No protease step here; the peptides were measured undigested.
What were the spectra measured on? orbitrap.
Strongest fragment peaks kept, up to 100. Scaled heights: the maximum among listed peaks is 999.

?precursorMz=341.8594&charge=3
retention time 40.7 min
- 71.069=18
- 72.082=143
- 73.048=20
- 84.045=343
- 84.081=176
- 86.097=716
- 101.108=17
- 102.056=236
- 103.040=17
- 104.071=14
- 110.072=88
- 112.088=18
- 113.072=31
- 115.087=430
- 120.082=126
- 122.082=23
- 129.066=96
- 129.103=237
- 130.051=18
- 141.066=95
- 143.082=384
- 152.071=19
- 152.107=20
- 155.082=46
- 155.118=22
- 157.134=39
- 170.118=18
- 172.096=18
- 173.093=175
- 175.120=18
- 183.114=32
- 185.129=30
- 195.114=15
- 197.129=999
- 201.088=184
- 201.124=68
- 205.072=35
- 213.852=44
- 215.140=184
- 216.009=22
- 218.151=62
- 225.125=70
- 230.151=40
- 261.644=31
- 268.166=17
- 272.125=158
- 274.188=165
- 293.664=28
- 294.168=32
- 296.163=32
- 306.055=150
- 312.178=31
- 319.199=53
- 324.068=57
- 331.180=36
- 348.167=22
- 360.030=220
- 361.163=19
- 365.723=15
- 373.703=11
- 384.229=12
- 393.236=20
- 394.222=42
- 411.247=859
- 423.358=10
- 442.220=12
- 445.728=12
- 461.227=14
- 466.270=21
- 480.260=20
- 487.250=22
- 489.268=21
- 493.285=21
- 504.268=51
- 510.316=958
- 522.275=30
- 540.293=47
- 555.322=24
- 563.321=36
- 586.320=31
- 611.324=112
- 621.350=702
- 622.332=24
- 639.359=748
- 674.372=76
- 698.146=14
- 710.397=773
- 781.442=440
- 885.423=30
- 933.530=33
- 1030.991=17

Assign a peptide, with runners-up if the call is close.
1. ELAAEVHRV (prob. 0.99)

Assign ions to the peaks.
y2 +RV	274.188
y3 +H	411.247
y4 +V	510.316
y5 +E	639.359
y6 +A	710.397
y7 +A	781.442
y3-H2O	393.236
y3-NH3	394.222
y4-NH3	493.285
y5-H2O	621.350
y5-NH3	622.332
b2-H2O	225.125
b3-H2O	296.163
a1	102.056
a2	215.140
AA-CO internal	115.087
AA internal	143.082
LA-CO internal	157.134
AE-CO internal	173.093
LA internal	185.129
AE internal	201.088
AAE internal	272.125
HR internal	294.168
imm. V	72.082
imm. E-H2O	84.045
imm. L/I	86.097
imm. H	110.072
imm. R-NH3	112.088